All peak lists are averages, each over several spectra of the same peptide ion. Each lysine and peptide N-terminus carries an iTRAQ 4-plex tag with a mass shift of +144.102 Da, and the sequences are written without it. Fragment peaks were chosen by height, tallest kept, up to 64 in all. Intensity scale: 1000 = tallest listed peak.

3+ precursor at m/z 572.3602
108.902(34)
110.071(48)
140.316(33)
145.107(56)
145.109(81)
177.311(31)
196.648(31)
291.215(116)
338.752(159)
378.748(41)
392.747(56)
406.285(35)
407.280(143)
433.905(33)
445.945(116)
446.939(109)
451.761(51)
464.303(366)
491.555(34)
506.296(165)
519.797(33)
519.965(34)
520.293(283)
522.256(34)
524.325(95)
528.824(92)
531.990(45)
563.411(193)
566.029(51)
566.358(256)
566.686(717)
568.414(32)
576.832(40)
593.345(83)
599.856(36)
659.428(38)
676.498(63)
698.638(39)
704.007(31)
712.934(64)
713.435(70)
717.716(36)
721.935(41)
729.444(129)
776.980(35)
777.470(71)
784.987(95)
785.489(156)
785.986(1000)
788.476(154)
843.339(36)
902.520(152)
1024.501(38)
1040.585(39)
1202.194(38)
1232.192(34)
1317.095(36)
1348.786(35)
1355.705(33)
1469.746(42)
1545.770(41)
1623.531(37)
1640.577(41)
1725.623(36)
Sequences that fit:
1. LKEENHIKK - 99%
Molecular formula: C66[13C]12H135N19[15N]4O19; Intensity explained: 51%; Bonds covered: 8 of 8; Protein match: Merozoite surface protein 1 (MSP1, Q8I0U8); Position in protein: 891-899; Species: Plasmodium falciparum
Peak identities: {"291.215": "y(1)+", "563.411": "y(2)+", "676.498": "y(3)+", "338.752": "y(3)++", "407.280": "y(4)++", "464.303": "y(5)++", "528.824": "y(6)++", "593.345": "y(7)++", "729.444": "y(8)++", "659.428": "b(3)+", "788.476": "b(4)+", "902.520": "b(5)+", "451.761": "b(5)++", "520.293": "b(6)++", "576.832": "b(7)++", "712.934": "b(8)++", "566.358": "precursor-H2O+++", "566.686": "precursor-NH3+++", "110.071": "imm(H)", "145.109": "cleaved tag", "713.435": "b(8)++ iso1"}

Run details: The biological source of the sample is Plasmodium falciparum. Fragmentation = HCD.